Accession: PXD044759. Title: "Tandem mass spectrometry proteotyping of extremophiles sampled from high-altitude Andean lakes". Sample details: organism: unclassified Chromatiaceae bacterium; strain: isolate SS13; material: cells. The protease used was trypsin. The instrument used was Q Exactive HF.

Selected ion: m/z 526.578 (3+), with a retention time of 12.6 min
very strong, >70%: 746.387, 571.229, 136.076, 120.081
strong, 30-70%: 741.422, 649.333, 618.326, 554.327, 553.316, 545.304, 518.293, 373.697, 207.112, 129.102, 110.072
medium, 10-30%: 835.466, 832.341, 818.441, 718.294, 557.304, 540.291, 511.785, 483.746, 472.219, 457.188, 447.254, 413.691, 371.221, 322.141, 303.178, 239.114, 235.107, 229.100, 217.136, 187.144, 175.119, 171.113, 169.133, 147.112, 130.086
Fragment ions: {"120.081": "immonium F", "746.387": "y8", "571.229": "b5", "129.102": "y1-H2O", "518.293": "y6", "373.697": "y8++", "110.072": "immonium H", "649.333": "y7", "718.294": "b6", "239.114": "b2", "832.341": "b7", "457.188": "b4", "447.254": "y5", "147.112": "y1", "229.100": "b4++", "130.086": "y1-NH3", "472.219": "PMAAT internal"}
Top hit: HTAM[Oxidation]NFNPMAATAGK
Reliability: leaning, 80%
Competing matches: HTSMNFNPMAATAGK (doubtful, 10%)